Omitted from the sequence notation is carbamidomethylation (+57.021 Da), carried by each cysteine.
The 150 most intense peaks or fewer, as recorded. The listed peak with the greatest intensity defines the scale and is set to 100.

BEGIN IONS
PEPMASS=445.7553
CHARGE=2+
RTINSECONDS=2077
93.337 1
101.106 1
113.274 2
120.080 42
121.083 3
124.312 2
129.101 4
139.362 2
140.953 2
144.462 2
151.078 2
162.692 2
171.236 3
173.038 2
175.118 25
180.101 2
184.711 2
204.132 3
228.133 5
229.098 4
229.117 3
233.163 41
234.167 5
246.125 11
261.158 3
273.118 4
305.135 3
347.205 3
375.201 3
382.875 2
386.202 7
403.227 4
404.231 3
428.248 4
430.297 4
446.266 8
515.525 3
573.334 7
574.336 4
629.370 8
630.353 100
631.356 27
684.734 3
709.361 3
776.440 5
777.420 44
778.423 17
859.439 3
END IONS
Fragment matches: none made
Peptide: no peptide assigned
Precursor neutral mass: 889.496 Da

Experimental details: Sample: Flavobacterium johnsoniae UW101. Experimental condition: strain: UW101; material: soluble fraction; extract: SDS-PAGE gel bands, trypsin digest. The digesting enzyme was trypsin. Measured on Orbitrap Fusion Lumos.